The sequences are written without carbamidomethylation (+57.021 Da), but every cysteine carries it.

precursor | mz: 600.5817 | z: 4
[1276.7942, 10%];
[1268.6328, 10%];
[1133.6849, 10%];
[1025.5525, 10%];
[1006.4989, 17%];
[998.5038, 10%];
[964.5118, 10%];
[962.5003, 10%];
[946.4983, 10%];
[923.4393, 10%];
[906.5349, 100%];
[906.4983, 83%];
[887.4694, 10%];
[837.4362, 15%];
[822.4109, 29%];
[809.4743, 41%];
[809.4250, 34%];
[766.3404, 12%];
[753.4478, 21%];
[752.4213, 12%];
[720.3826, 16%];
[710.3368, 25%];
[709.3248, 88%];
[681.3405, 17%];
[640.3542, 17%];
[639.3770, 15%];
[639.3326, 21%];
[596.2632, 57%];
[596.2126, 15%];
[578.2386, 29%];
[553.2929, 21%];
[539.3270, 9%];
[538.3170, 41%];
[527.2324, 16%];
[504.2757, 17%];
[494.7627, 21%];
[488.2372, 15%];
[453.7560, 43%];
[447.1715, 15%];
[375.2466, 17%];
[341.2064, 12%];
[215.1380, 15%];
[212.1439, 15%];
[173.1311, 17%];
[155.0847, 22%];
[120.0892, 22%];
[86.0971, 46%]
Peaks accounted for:
752.4213,y6
906.4983,y8
453.7560,y8^2+
709.3248,b7
822.4109,b8
578.2386,b6-H2O
1006.4989,b10-H2O
553.2929,b11-H2O^2+
86.0971,immonium L/I
Ranked matches:
* HNTDAGLLTTVGSLLPGITYSLR (uncertain)

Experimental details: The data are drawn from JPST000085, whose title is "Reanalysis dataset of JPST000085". The sample under study is from Homo sapiens. Sample details: strain: 585A1 induced pluripotent stem cell line; material: cells. Proteolysis: trypsin. Run on TripleTOF 5600.